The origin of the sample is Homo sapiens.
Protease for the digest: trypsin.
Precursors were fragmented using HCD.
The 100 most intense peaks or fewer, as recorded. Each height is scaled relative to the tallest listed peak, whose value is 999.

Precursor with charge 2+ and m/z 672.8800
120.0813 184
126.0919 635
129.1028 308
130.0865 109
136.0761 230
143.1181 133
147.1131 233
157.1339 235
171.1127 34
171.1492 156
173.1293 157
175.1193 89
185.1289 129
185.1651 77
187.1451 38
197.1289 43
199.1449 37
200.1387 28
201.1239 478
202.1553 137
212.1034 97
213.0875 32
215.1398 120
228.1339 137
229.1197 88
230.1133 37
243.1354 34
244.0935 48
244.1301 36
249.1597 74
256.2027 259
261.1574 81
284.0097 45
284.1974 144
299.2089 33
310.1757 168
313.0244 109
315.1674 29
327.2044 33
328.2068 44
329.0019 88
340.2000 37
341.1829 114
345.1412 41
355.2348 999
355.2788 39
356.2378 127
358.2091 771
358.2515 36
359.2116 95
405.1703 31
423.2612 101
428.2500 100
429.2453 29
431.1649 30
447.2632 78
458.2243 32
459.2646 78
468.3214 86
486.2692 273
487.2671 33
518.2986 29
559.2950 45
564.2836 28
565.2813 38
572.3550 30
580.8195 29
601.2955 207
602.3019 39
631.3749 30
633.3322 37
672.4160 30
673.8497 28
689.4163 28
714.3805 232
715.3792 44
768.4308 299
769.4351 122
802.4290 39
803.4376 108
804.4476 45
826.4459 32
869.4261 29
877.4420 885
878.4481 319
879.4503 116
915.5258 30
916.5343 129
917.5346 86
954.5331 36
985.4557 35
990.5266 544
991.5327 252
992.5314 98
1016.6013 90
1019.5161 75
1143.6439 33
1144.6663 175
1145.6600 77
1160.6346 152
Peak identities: 126.0919 -> Imm-K(ac)-NH3; 129.1028 -> y1-H2O; 130.0865 -> y1-NH3; 136.0761 -> Imm-Y; 143.1181 -> Imm-K(ac); 147.1131 -> y1; 157.1339 -> a2; 185.1289 -> b2; 201.1239 -> int. LD-CO; 212.1034 -> int. PN; 229.1197 -> int. LD; 244.0935 -> int. DGA; 244.1301 -> y2-NH3; 256.2027 -> int. LK[Acetyl]-CO; 261.1574 -> y2; 284.1974 -> int. LK[Acetyl]; 340.2000 -> y3-H2O; 341.1829 -> y3-NH3; 355.2348 -> b3; 356.2378 -> b3 isotope; 358.2091 -> y3; 359.2116 -> y3 isotope; 429.2453 -> y4; 447.2632 -> int. K[Acetyl]IY; 468.3214 -> b4; 486.2692 -> y5; 580.8195 -> y10²⁺; 601.2955 -> y6; 602.3019 -> y6 isotope; 714.3805 -> y7; 715.3792 -> y7 isotope; 877.4420 -> y8; 878.4481 -> y8 isotope; 879.4503 -> y8 2nd isotope; 990.5266 -> y9; 991.5327 -> y9 isotope; 992.5314 -> y9 2nd isotope; 1160.6346 -> y10
Candidates:
#1 ALK[Acetyl]IYLDGAPNK [firm, 99%]
Modified residues: acetylation on K3
Molecular formula: C62H101N15O18
Monoisotopic mass: 1343.7449 Da
Precursor mass error: +0.4 ppm
Matched intensity: 67%
Bond coverage: 10 of 11
Organism: Homo sapiens